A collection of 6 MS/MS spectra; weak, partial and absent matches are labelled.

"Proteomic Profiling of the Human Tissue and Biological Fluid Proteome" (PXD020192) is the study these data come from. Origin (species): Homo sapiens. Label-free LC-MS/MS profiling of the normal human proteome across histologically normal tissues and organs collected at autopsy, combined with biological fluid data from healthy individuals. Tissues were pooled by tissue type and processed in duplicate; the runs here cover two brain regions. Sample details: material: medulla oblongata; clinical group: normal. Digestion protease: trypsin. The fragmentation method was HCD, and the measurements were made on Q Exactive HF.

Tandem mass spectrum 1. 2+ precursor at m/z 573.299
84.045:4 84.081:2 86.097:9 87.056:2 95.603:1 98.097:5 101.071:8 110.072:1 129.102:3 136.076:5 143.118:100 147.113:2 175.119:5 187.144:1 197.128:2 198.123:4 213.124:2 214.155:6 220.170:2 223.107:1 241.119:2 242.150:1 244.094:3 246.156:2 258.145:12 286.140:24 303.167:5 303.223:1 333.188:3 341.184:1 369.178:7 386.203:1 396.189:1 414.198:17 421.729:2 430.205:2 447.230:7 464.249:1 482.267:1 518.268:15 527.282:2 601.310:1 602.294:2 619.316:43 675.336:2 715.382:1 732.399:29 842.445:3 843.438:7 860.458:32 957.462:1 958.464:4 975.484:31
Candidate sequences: {"(cam)-LDQLTANSAR": "80%"}
Fragment matches:
84.045 → imm Q-NH3
86.097 → imm L/I
87.056 → imm N
101.071 → imm Q
143.118 → a1
175.119 → y1
214.155 → internal QL-CO
242.150 → internal QL
244.094 → internal DQ
246.156 → y2
258.145 → a2
286.140 → b2
333.188 → y3
386.203 → a3
396.189 → b3-H2O
414.198 → b3
421.729 → y8-H2O++
430.205 → y4-NH3
447.230 → y4
518.268 → y5
527.282 → b4
601.310 → y6-H2O
602.294 → y6-NH3
619.316 → y6
732.399 → y7
842.445 → y8-H2O
843.438 → y8-NH3
860.458 → y8
958.464 → y9-NH3
975.484 → y9

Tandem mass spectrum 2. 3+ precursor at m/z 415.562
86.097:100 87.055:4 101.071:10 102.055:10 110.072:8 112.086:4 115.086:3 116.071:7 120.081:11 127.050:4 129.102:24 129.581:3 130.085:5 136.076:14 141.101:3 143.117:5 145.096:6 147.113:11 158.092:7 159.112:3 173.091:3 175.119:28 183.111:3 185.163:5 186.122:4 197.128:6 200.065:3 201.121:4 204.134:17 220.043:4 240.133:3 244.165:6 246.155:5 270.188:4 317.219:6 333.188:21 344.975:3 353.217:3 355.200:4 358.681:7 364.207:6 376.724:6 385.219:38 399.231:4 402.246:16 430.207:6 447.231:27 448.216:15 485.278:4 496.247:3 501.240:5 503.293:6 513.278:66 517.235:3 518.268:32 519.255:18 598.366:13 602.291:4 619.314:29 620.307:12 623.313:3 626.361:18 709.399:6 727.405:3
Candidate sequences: {"RLDQLTANSAR": "99%"}
Fragment matches:
86.097 → imm L/I
87.055 → imm N
101.071 → imm Q
112.086 → imm R-NH3
145.096 → internal TA-CO
158.092 → y1-NH3
173.091 → internal TA
175.119 → y1
246.155 → y2
270.188 → b2
333.188 → y3
355.200 → b6-H2O++
364.207 → b6++
385.219 → b3
430.207 → y4-NH3
447.231 → y4
496.247 → b4-NH3
501.240 → y5-NH3
513.278 → b4
518.268 → y5
598.366 → a5
602.291 → y6-NH3
619.314 → y6
626.361 → b5
709.399 → b6-H2O
727.405 → b6

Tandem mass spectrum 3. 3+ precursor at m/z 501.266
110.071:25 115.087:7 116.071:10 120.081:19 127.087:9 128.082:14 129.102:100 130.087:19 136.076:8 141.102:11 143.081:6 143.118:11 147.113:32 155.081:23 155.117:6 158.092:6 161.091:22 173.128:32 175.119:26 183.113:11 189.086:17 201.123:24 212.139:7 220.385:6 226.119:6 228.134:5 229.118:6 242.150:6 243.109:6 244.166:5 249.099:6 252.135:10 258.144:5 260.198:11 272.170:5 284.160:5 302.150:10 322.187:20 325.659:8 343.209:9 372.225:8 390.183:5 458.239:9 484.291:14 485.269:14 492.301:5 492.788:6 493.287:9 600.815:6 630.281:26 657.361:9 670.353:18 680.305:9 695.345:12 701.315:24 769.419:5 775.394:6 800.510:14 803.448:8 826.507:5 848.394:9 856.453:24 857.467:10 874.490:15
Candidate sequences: {"TSLDTKSVSEGHLK": "99%"}
Fragment matches:
110.071 → imm H
129.102 → y1-H2O
130.087 → y1-NH3
147.113 → y1
161.091 → a2
189.086 → b2
260.198 → y2
284.160 → b3-H2O
600.815 → y11++
657.361 → y12++
670.353 → y6
769.419 → y7
856.453 → y8

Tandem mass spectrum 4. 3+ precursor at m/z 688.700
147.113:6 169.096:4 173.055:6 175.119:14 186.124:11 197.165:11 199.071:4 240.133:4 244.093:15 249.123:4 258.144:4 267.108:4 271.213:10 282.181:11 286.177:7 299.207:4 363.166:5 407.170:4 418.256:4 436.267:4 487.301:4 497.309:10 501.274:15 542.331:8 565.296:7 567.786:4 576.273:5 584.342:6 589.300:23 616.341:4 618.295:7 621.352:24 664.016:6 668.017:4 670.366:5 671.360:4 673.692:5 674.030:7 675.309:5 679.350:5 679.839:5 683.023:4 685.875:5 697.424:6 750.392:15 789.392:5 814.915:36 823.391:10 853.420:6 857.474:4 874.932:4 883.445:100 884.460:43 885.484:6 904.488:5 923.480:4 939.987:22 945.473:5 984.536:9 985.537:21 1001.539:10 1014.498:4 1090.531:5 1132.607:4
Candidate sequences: {"(cam)-KIHEEEVRELQEQLAR": "50%", "K(cam)IHEEEVRELQEQLAR": "40%"}
Same sequence; the site is what is uncertain.
Fragment matches for the first candidate:
175.119 → y1
186.124 → b1
267.108 → internal HE
271.213 → a2
282.181 → b2-NH3
299.207 → b2
418.256 → b3-H2O
436.267 → b3
487.301 → y4
589.300 → y14+++
616.341 → y5
621.352 → y10++
683.023 → parent-NH3+++
685.875 → y11++
750.392 → y12++
789.392 → b12++
814.915 → y13++
823.391 → b6
853.420 → b13++
857.474 → y7
874.932 → y14-NH3++
883.445 → y14++
939.987 → y15++

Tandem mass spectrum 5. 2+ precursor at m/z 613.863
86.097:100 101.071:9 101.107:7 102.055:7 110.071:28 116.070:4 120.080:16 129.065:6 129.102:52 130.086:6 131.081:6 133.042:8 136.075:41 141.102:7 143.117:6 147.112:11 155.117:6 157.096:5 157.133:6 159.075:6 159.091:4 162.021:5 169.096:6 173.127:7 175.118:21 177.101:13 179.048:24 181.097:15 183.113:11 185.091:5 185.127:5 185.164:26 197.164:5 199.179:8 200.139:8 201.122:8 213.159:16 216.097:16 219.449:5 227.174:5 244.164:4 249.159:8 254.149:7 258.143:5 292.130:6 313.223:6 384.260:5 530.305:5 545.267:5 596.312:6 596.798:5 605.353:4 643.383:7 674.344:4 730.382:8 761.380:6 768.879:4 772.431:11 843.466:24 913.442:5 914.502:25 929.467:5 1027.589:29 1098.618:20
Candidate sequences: {"KALAAELNQLR": "99%"}
Fragment matches:
86.097 → imm L/I
101.071 → imm Q
101.107 → a1
102.055 → imm E
175.118 → y1
183.113 → b2-NH3
200.139 → b2
313.223 → b3
384.260 → b4
530.305 → y4
605.353 → parent-NH3++
643.383 → y5
772.431 → y6
843.466 → y7
914.502 → y8
1027.589 → y9
1098.618 → y10

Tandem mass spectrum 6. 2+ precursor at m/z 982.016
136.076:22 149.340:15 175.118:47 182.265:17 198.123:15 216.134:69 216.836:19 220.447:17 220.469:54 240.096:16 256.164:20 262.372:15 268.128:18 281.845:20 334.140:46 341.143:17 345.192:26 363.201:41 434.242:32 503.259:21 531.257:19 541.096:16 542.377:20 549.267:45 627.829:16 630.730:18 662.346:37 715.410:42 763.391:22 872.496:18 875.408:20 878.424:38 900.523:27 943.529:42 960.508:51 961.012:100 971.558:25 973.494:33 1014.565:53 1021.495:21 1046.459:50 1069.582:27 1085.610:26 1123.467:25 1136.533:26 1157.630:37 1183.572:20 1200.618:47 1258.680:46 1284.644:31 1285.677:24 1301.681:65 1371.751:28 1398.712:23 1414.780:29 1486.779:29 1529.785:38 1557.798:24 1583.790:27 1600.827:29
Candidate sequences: {"SKFADLTDAAAR(cit)NAELLR": "90%"}
Fragment matches:
175.118 → y1
198.123 → b2-H2O
216.134 → b2
334.140 → internal FAD
345.192 → b3-H2O
363.201 → b3
434.242 → b4
531.257 → b5-H2O
549.267 → b5
662.346 → b6
715.410 → y6
763.391 → b7
872.496 → y7
878.424 → b8
943.529 → y8
973.494 → parent-NH3++
1014.565 → y9
1085.610 → y10
1200.618 → y11
1284.644 → y12-NH3
1301.681 → y12
1414.780 → y13
1529.785 → y14
1583.790 → y15-NH3
1600.827 → y15